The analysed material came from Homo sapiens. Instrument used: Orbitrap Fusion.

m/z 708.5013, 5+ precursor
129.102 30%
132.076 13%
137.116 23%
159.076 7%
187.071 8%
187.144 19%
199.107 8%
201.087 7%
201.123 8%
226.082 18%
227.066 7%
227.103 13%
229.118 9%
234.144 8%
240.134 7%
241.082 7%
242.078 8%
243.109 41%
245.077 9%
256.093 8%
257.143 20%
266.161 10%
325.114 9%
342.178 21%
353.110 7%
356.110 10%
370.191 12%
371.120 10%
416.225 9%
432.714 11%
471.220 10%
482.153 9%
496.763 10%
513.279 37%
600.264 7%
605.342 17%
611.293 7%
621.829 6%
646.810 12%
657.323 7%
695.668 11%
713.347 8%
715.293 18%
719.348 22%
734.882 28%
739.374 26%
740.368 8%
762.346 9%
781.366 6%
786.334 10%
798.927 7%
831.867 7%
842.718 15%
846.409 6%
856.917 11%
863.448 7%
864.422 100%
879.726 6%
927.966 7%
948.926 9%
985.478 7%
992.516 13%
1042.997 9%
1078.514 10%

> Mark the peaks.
{"234.14": "y(2)", "864.42": "y(8)", "432.71": "y(8)(2+)", "992.52": "y(9)", "496.76": "y(9)(2+)", "621.83": "y(11)(2+)", "734.88": "y(13)(2+)", "798.93": "y(14)(2+)", "863.45": "y(15)(2+)", "927.97": "y(16)(2+)", "985.48": "y(17)(2+)", "657.32": "y(17)(3+)", "1043.00": "y(18)(2+)", "695.67": "y(18)(3+)", "1078.51": "y(19)(2+)", "719.35": "y(19)(3+)", "781.37": "y(21)(3+)", "243.11": "b(2)", "342.18": "b(3)", "471.22": "b(4)", "600.26": "b(5)", "715.29": "b(6)", "786.33": "b(7)", "129.10": "y(1)-18", "846.41": "y(8)-18", "226.08": "b(2)-17", "159.08": "internal DA-28", "187.07": "internal DA", "199.11": "internal PE-28", "201.09": "internal AE", "201.12": "internal VE-28", "227.07": "internal ED-18", "227.10": "internal PE", "229.12": "internal VE", "245.08": "internal ED", "266.16": "internal HK", "605.34": "internal PEIHK"}

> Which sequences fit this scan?
NQVEEDAEDS[+79.9663]GEADDEEKPEIHKPGQNSFSK (prob. 0.99)

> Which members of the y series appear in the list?
y2, y8, y9, y11, y13, y14, y15, y16, y17, y18, y19 and y21.

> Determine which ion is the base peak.
What appears at m/z 864.422 is y(8), namely the last 8 residues (PGQNSFSK), charge 1+.